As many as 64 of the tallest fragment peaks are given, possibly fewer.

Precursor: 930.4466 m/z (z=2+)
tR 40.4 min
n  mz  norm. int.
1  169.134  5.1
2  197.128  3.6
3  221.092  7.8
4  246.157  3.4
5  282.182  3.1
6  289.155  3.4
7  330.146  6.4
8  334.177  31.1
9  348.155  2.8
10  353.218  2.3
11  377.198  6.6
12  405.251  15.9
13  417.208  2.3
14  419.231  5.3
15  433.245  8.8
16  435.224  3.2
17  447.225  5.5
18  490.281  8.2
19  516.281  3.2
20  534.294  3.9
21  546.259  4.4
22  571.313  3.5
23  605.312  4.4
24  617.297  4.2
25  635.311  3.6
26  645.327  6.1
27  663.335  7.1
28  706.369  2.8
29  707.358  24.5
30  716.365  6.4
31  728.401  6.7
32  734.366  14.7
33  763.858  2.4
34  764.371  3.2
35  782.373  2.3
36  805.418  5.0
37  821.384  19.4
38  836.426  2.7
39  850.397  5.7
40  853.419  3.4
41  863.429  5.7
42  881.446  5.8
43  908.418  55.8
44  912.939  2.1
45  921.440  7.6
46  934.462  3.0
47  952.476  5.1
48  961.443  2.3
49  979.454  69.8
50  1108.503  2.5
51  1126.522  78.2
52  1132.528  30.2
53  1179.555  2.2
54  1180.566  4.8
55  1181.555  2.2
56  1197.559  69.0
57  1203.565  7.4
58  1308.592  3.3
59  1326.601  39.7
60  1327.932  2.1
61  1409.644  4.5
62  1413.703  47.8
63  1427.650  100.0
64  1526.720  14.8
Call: YGLVTEAFASSEDLMAR
Conf.: 99%
Modified residues: none | Molecular formula: C81H126N20O28S | Matched intensity: 64% | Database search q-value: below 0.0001 | Protein match: 2,3-dehydroadipyl-CoA hydratase (paaF1, A0A0D8FZ04) | Residues: 177-193 | Protein's organism: Ferrimicrobium acidiphilum | Precursor neutral mass: 1858.879 Da | Residues the ladder does not order: Y1-G2, A7-F8, S11-E12, A16-R17
Identified fragments: 1427.650 = y13; 979.454 = y9; 1197.559 = y11; 908.418 = y8; 1326.601 = y12; 334.177 = b3; 821.384 = y7; 405.251 = a4; 1526.720 = y14; 433.245 = b4; 490.281 = y4; 221.092 = b2; 921.440 = precursor-H2O^2; 663.335 = b6; 377.198 = y3; 716.365 = b7-H2O; 330.146 = internal EAF-H2O; 645.327 = b6-H2O; 881.446 = b8; 863.429 = b8-H2O; 952.476 = b9; 1409.644 = y13-H2O; 605.312 = y5; 534.294 = b5; 246.157 = y2; 1308.592 = y12-H2O; 516.281 = b5-H2O; 934.462 = b9-H2O; 348.155 = internal EAF; 1108.503 = y10-H2O; 763.858 = y14^2; 961.443 = y9-H2O; 1179.555 = y11-H2O

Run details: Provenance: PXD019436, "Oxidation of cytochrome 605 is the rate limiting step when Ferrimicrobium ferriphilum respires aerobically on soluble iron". The sample was taken from Ferrimicrobium acidiphilum DSM 19497. The sample: strain: DSM 19497; material: cells. The sample was digested using trypsin. Instrument: Orbitrap Fusion (fragmentation by HCD).